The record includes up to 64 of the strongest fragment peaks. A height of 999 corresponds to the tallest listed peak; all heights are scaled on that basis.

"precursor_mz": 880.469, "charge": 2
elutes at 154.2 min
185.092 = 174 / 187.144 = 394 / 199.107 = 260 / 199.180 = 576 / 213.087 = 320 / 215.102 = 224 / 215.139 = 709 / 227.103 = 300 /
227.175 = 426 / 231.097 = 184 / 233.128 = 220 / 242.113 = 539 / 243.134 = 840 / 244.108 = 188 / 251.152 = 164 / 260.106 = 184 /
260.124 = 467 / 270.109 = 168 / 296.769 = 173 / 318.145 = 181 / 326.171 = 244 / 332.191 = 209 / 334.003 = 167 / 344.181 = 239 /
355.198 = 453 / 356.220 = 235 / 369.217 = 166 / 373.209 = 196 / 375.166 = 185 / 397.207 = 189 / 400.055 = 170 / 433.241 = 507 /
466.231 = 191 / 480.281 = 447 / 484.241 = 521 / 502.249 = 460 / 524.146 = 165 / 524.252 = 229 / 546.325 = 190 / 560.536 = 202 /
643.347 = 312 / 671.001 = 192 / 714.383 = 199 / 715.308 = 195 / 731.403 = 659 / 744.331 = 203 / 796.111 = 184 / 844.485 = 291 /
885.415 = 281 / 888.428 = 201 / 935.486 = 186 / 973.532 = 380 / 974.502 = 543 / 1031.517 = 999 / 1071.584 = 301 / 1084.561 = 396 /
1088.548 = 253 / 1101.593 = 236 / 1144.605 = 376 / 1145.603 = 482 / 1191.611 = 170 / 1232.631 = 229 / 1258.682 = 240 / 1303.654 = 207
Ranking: {"LLETAMQELGQITGQK": "firm, 99%"}
Intensity explained: 26% | Bond coverage: 11 of 15 | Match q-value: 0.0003 | Source protein: Large ribosomal subunit protein uL5 (rplE, Q8KAI4) | Position in protein: 50-65 | Taxon: Chlorobaculum tepidum | Observed mass: 1758.923 Da
Fragment matches:
mz,ion
199.18,a2
227.18,b2
326.17,int. LET-H2O
332.19,y3
344.18,int. LET
356.22,b3
433.24,y4
546.33,y5
714.38,y7-NH3
731.40,y7
844.49,y8
973.53,y9
1084.56,y10-NH3
1101.59,y10
1232.63,y11
1303.65,y12

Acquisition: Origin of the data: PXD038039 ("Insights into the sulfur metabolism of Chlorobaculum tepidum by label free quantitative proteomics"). Organism of origin: Chlorobaculum tepidum TLS. The sample: material: whole cell lysate; time: 20 hours post incubation. The protease here was trypsin. The fragments were produced by HCD.